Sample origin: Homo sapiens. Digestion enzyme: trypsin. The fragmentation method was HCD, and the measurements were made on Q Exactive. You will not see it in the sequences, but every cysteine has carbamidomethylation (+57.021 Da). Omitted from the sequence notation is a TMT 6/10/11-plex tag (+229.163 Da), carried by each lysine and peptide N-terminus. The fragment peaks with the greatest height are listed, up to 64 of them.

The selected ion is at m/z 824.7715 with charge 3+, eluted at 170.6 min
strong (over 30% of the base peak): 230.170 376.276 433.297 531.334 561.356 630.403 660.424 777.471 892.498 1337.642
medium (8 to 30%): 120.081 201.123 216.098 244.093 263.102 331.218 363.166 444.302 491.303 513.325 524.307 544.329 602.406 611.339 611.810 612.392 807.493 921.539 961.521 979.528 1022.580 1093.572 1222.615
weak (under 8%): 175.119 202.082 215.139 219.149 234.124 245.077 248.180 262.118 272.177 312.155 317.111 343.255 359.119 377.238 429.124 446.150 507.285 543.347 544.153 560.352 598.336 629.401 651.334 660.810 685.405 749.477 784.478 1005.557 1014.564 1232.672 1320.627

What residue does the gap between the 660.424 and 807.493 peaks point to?
The residue matching the gap of 147.069 is phenylalanine (F), residue mass 147.068.

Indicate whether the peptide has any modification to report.
The answer is no.

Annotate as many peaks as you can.
120.081 [Imm-F], 201.123 [int. LS], 202.082 [int. SN], 215.139 [int. IT], 216.098 [int. TN], 230.170 [whole tag], 234.124 [int. NF-CO], 244.093 [int. NE], 245.077 [int. ED], 262.118 [int. NF], 263.102 [int. FD], 317.111 [int. DSN], 331.218 [b1], 359.119 [int. NED], 363.166 [int. TNF], 376.276 [y1], 433.297 [y2], 444.302 [b2], 446.150 [int. DSNE], 513.325 [b3-H2O], 531.334 [b3], 543.347 [y3-H2O], 544.329 [y3-NH3], 561.356 [y3], 602.406 [a4], 612.392 [b4-H2O], 630.403 [b4], 660.424 [y4], 749.477 [a5], 777.471 [b5], 807.493 [y5], 892.498 [b6], 921.539 [y6], 961.521 [b7-H2O], 979.528 [b7], 1005.557 [y7-NH3], 1022.580 [y7], 1093.572 [b8], 1222.615 [b9], 1320.627 [b10-NH3], 1337.642 [b10]

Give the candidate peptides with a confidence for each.
TLSVFDSNEDITNFVQGK
Estimated confidence: 99%

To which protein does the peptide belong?
TBC1 domain family member 8B (TBC1D8B, Q0IIM8), residues 101 to 118.

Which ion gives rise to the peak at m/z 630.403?
The ion b4 accounts for m/z 630.403: the first 4 residues (TLSV), charge 1+.

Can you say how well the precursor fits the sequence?
The m/z calculates to 824.7723, so the error is -0.9 ppm.

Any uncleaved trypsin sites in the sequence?
It has none.